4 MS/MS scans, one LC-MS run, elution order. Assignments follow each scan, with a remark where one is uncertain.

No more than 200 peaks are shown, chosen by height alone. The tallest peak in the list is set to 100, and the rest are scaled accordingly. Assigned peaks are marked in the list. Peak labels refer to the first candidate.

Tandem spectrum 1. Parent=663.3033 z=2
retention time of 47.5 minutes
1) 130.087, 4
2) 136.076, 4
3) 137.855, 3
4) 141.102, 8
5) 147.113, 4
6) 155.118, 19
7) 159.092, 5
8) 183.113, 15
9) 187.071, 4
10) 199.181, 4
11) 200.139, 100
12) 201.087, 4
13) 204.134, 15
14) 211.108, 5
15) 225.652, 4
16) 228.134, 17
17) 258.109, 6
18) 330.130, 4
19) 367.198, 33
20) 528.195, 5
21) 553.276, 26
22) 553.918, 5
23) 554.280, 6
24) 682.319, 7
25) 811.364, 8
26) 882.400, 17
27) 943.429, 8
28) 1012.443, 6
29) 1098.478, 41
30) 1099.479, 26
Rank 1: unidentified

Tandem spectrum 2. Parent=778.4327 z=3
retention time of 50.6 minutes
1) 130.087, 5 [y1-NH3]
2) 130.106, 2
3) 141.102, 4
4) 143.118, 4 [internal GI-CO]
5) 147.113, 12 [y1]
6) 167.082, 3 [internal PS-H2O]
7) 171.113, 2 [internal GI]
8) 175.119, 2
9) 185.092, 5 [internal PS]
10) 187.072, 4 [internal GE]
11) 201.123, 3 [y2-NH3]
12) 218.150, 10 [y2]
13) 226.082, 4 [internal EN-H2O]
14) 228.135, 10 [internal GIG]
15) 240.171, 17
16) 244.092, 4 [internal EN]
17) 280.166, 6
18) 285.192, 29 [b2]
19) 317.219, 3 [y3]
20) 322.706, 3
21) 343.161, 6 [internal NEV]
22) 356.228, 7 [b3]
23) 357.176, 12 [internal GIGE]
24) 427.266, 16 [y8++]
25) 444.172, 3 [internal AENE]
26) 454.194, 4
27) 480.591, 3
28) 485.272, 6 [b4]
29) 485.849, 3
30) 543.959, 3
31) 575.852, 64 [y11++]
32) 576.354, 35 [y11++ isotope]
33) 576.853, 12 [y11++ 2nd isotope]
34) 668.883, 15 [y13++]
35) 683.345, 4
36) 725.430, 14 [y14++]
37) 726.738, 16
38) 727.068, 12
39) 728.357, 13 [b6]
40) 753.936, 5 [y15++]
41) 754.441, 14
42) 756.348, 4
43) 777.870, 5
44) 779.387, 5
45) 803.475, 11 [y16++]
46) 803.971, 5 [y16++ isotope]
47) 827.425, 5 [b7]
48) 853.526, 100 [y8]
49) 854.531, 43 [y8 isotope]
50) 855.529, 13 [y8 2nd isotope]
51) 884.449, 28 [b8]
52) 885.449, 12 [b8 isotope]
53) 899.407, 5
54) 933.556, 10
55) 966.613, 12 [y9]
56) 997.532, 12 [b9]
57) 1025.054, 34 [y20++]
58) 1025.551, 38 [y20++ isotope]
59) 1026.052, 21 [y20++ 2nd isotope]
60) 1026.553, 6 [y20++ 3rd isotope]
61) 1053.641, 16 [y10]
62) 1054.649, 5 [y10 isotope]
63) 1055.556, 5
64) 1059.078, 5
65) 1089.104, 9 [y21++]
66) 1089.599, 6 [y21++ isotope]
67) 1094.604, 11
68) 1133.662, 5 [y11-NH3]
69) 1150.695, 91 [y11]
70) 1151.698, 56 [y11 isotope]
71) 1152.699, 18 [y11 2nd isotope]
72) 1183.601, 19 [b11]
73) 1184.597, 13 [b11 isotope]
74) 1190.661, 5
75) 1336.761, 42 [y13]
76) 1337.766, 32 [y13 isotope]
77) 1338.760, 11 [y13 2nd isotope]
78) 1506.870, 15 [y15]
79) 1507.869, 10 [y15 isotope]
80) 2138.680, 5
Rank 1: [Carbamidomethyl]-VKAENEVGIGEPSLPSRPVVAK - 85%
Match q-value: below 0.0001 | Taxon: Mus musculus

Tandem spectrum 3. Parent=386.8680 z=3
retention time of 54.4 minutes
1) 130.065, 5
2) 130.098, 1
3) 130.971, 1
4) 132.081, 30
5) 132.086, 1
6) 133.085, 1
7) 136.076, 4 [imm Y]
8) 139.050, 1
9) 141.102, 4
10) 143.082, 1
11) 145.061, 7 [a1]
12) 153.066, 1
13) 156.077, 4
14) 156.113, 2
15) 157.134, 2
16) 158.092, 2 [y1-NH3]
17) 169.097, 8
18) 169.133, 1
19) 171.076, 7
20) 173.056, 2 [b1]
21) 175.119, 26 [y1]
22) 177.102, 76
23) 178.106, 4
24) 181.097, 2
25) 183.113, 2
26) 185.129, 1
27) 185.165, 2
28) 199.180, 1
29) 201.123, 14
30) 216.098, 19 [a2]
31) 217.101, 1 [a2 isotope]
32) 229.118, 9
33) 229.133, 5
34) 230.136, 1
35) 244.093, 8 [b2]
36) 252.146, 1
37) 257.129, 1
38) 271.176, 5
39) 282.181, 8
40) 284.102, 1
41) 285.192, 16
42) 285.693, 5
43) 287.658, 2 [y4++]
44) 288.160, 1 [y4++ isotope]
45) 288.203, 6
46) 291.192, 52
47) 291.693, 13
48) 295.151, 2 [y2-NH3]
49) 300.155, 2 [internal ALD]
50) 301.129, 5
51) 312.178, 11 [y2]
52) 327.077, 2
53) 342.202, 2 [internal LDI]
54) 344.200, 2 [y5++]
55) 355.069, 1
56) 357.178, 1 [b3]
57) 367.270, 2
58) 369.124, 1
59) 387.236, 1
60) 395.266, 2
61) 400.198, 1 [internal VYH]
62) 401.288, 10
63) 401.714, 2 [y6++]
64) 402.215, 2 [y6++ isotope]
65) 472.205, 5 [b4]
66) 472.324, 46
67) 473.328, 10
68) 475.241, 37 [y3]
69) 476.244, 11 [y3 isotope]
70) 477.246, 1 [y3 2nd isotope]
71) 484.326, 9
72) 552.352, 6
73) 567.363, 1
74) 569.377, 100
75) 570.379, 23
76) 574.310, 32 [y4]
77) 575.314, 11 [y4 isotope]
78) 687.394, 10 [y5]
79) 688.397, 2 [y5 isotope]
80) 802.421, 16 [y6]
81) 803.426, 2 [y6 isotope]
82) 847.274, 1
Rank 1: [Carbamidomethyl]-DALDIVYHR - 80% or D[Carbamidomethyl]ALDIVYHR - 5%
Localization is not certain.
Taxon: Mus musculus

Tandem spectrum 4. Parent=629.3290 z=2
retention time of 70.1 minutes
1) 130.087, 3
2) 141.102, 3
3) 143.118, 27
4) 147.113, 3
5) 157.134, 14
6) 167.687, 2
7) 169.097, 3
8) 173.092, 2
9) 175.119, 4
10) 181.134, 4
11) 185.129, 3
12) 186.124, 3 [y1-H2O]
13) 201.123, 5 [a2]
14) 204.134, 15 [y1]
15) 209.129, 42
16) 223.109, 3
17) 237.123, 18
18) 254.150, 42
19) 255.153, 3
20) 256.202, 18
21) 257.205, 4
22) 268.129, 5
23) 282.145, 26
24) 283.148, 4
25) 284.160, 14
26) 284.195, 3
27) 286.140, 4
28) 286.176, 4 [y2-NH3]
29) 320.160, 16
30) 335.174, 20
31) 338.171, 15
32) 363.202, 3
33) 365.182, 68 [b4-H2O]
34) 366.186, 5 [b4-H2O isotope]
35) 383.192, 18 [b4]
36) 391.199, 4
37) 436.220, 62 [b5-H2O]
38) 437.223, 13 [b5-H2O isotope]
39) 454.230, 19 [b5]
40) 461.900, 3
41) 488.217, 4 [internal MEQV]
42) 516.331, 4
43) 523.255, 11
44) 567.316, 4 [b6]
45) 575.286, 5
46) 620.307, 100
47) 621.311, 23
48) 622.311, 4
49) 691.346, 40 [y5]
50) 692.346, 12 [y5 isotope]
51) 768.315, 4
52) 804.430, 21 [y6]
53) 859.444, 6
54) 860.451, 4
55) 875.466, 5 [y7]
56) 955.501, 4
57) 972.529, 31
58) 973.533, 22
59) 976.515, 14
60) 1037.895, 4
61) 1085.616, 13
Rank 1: LDPGAIMEQVK[Carbamidomethyl] - 15% or LDPGAIME[Carbamidomethyl]QVK - 10% or LDPGAIM[Carbamidomethyl]EQVK - 10%
Localization is not certain.

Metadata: The biological source of the sample is Mus musculus. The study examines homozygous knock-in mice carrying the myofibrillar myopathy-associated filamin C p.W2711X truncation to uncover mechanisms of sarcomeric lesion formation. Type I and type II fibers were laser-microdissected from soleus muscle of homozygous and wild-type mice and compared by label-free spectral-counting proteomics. Experimental condition: material: soleus muscle fiber sarcoplasm, laser-microdissected; extract: tryptic digest. The proteins underwent trypsin digestion. These spectra were measured on Q Exactive.